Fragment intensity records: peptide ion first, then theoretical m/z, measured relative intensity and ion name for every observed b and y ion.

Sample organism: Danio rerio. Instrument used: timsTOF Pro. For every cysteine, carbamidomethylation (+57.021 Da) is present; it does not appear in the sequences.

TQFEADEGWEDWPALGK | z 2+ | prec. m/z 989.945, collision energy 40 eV
230.114 7 b2, 377.182 18 b3, 388.255 32 y4, 485.308 100 y5, 506.225 33 b4, 577.262 31 b5,
671.388 8 y6, 692.289 8 b6, 786.414 16 y7, 821.331 39 b7, 878.353 24 b8, 915.457 7 y8,
1064.432 7 b9, 1101.536 18 y9, 1158.558 46 y10, 1193.475 25 b10

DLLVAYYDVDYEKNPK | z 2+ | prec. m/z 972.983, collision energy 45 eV
229.118 13 b2, 244.166 20 y2, 342.202 36 b3, 358.208 7 y3, 441.271 100 b4, 486.303 54 y4,
512.308 97 b5, 615.346 9 y5, 675.371 60 b6, 778.409 55 y6, 838.435 12 b7, 893.436 48 y7,
953.461 10 b8, 992.505 21 y8, 1107.532 34 y9, 1270.595 7 y10, 1433.658 38 y11, 1459.663 9 b12,
1504.695 9 y12

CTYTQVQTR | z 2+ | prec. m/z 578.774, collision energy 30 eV
262.086 27 b2, 276.167 100 y2, 404.225 100 y3, 503.294 56 y4, 526.197 25 b4, 631.352 63 y5,
732.400 48 y6, 895.463 37 y7, 996.511 19 y8

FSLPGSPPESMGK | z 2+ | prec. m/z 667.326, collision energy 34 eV
335.175 90 y3, 348.192 100 b3, 422.207 98 y4, 445.245 42 b4, 551.249 58 y5, 589.298 52 b6,
648.302 75 y6, 745.355 57 y7, 832.387 80 y8, 889.408 60 y9, 986.461 78 y10, 1099.545 43 y11

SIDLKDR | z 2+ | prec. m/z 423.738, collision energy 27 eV
175.119 4 y1, 290.146 8 y2, 316.150 7 b3, 418.241 29 y3, 531.325 50 y4, 646.352 100 y5,
759.436 3 y6

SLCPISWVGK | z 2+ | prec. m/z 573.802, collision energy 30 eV
204.134 39 y2, 303.203 85 y3, 361.154 93 b3, 458.207 59 b4, 489.282 15 y4, 576.314 78 y5,
689.398 32 y6, 786.451 97 y7, 844.402 15 b7, 946.482 100 y8

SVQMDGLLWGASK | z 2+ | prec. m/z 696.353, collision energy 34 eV
187.108 10 b2, 234.145 14 y2, 305.182 16 y3, 315.166 69 b3, 362.203 100 y4, 446.207 5 b4,
548.283 42 y5, 561.234 19 b5, 618.255 3 b6, 661.367 82 y6, 731.339 9 b7, 774.451 12 y7,
831.472 26 y8, 844.423 18 b8, 946.499 34 y9, 1030.503 2 b9, 1077.540 18 y10, 1158.561 5 b11,
1205.598 2 y11, 1245.593 2 b12

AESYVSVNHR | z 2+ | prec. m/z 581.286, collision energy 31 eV
426.221 80 y3, 451.182 48 b4, 525.289 87 y4, 550.251 67 b5, 612.321 100 y5, 711.390 100 y6,
874.453 87 y7, 961.485 93 y8

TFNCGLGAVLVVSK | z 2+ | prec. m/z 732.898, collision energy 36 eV
234.145 41 y2, 249.123 100 b2, 333.213 56 y3, 363.166 79 b3, 432.282 45 y4, 523.197 64 b4,
545.366 17 y5, 580.218 43 b5, 644.434 60 y6, 693.302 16 b6, 715.471 30 y7, 750.324 7 b7,
772.493 15 y8, 821.361 7 b8, 885.577 31 y9, 920.429 20 b9, 942.598 24 y10, 1033.514 31 b10,
1102.629 29 y11, 1216.672 11 y12

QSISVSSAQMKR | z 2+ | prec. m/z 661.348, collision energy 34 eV
216.098 31 b2, 303.214 28 y2, 329.182 56 b3, 416.214 65 b4, 434.254 41 y3, 562.313 32 y4,
602.314 48 b6, 633.350 32 y5, 720.382 41 y6, 807.414 100 y7, 906.483 17 y8, 993.515 79 y9,
1106.599 52 y10